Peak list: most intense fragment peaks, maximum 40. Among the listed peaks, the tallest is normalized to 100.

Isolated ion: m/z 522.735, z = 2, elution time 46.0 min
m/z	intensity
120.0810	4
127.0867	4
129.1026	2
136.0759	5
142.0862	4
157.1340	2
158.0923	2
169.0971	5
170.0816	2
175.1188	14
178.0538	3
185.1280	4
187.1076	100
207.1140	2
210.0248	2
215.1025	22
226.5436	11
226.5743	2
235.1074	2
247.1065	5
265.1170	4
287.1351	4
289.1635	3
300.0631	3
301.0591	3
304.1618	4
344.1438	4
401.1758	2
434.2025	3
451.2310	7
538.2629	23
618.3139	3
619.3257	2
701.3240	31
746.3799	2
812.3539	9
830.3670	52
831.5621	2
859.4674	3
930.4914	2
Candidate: DVEYSFER, 0.99
Modified residues: none; Formula: C46H65N11O17; Monoisotopic mass: 1043.4560 Da; Matched intensity: 79%; Bond coverage: 6 of 7; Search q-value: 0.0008; Specificity: one end was not made by the enzyme; Order taken from the database: D1-V2
Explained peaks: 187.1076 a2; 830.3670 y6; 701.3240 y5; 538.2629 y4; 215.1025 b2; 175.1188 y1; 812.3539 y6-H2O; 451.2310 y3; 136.0759 immonium Y; 304.1618 y2; 120.0810 immonium F; 344.1438 b3; 287.1351 y2-NH3; 434.2025 y3-NH3; 158.0923 y1-NH3; 235.1074 internal SF; 207.1140 internal SF-CO

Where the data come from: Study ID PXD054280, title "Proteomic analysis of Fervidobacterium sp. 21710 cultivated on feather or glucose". Experimental condition: organism: Fervidobacterium sp; strain: DSM 21710; genome: CP126500. enzyme=trypsin. Mass spectrometer: Orbitrap Exploris 480.